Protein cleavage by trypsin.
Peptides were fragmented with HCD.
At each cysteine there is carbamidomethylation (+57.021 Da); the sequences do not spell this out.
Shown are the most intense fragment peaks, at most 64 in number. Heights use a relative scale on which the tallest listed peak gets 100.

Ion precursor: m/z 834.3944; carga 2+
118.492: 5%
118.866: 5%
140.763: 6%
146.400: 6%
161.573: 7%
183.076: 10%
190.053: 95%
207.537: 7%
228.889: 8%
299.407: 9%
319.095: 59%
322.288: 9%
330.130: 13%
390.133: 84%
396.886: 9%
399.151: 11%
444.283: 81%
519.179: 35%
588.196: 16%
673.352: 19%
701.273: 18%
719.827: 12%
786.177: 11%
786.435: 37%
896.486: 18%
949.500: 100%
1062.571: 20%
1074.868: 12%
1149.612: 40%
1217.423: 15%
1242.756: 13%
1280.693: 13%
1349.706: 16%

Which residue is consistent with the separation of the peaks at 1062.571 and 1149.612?
A residue mass of 87.032, that of serine (S), matches the observed gap of 87.041.

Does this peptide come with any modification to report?
Yes, list acetylation on the N-terminus and oxidation on M1.

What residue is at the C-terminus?
The residue is lysine (K).

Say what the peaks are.
m/z 444.283: y4
m/z 673.352: y6 +ND
m/z 786.435: y7 +I
m/z 949.500: y8 +Y
m/z 1062.571: y9 +I
m/z 1149.612: y10 +S
m/z 1349.706: y12 +AE
m/z 190.053: b1 +(+42.01)-M(+15.99)
m/z 319.095: b2 +E
m/z 390.133: b3 +A
m/z 519.179: b4 +E
m/z 588.196: b5-H2O
m/z 701.273: b6-H2O
m/z 330.130: int EAE

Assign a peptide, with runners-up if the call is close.
(+42.01)-M(+15.99)EAESIYINDPTVK
Certainty: 99%